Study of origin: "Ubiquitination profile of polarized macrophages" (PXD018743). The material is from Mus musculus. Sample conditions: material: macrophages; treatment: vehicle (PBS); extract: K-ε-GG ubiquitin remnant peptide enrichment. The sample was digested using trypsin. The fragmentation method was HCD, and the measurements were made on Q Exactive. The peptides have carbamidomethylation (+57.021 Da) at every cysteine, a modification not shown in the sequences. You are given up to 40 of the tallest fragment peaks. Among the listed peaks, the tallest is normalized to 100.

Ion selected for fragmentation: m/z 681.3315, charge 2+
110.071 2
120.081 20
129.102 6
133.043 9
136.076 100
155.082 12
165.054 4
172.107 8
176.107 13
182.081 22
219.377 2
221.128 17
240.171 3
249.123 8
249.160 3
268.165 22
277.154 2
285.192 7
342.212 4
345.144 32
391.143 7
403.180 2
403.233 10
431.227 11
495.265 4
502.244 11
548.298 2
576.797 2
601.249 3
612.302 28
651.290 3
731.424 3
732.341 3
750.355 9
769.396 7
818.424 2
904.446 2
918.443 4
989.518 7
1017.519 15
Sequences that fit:
1. FTCK(gg)VPGLYY, almost certain
Mods: a diglycine remnant of ubiquitin on K4
Formula: C64H92N14O17S
Bond coverage: 5 of 9
Residues whose order the peaks leave open: F1-T2, C3-K4, P6-L8
Fragment matches:
  120.081 immonium F
  133.043 immonium C(cam)
  136.076 immonium Y
  155.082 PG internal
  182.081 y(1)
  221.128 a(2)
  249.123 b(2)
  249.160 LY-CO internal
  268.165 PGL internal
  277.154 LY internal
  342.212 K(gg)V internal
  345.144 y(2)
  391.143 b(3)-H2O
  431.227 PGLY internal
  502.244 CK(gg)V internal
  612.302 y(5)
  651.290 b(4)
  750.355 b(5)
  989.518 a(8)
  1017.519 b(8)